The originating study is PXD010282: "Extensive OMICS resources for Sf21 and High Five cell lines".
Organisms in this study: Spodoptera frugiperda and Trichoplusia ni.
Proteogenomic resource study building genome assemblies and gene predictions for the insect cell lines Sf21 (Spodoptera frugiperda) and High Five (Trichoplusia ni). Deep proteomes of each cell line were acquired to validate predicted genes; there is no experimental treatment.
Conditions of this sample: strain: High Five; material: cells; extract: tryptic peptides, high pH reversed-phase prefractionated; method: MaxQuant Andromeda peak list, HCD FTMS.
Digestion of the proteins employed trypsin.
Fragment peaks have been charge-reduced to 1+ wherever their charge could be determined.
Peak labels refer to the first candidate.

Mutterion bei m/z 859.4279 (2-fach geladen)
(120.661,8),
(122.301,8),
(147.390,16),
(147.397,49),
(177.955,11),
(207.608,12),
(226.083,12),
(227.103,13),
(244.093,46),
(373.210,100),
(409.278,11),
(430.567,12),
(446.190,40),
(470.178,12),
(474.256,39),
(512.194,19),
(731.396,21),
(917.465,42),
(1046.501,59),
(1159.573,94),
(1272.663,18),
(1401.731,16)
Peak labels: 226.083 int NE-H2O, 227.103 int PE, 244.093 int NE, 373.210 y3, 446.190 b4, 474.256 y4, 731.396 y7, 917.465 y9, 1046.501 y10, 1159.573 y11, 1272.663 y12, 1401.731 y13
ID: TTNELLEAN[Deamidated]GSLTPEK - good
PTMs: deamidation on N9 | Formula: C72H120N18O30 | Monoisotopic mass: 1716.8418 Da | Intensity explained: 76% | Backbone bonds with an ion: 8 of 15 | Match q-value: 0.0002 | From protein: Vacuolar protein-sorting-associated protein 36 (LOC113508447, A0A7E5X299) | Protein positions: 341-356 | Stretches of unproven order: T1-N3, A8-N9, G10-L12, P14-K16